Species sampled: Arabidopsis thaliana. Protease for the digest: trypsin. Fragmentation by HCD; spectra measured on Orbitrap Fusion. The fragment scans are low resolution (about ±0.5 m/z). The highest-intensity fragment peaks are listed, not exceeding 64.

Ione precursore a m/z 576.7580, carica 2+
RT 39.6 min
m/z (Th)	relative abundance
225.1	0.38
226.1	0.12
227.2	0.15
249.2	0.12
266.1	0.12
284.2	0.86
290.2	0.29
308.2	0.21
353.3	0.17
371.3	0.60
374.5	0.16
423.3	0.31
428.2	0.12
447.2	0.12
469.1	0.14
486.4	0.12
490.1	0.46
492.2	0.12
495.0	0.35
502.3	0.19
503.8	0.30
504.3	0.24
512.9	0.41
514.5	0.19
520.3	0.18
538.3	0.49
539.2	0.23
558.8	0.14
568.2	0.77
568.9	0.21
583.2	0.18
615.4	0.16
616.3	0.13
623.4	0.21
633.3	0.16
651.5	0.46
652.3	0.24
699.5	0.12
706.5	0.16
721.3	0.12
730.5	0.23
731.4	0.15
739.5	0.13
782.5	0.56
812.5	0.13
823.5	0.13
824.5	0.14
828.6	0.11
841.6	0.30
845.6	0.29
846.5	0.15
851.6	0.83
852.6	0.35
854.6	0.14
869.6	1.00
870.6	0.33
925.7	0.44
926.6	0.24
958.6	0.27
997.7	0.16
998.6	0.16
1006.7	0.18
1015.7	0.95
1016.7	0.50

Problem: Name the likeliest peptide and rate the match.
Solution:
* HGLDDLMSHQ (firm, 99%)

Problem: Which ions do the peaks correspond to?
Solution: 284.2 = y2 | 371.3 = y3 | 502.3 = y4 | 615.4 = y5 | 730.5 = y6 | 845.6 = y7 | 958.6 = y8 | 1015.7 = y9 | 308.2 = b3 | 423.3 = b4 | 538.3 = b5 | 651.5 = b6 | 782.5 = b7 | 869.6 = b8 | 1006.7 = b9 | 353.3 = y3-H2O | 290.2 = b3-H2O | 520.3 = b5-H2O | 851.6 = b8-H2O | 568.2 = parent-H2O++ | 539.2 = b5 13C | 652.3 = b6 13C | 846.5 = y7 13C | 852.6 = b8-H2O 13C | 870.6 = b8 13C | 1016.7 = y9 13C

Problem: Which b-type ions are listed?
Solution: b3, b4, b5, b6, b7, b8 and b9.

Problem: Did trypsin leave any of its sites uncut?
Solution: No missed cleavages.

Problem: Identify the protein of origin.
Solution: Pantothenate kinase 2 (PANK2, Q8L5Y9), residues 427 to 436; number of other genes with the same peptide: 1.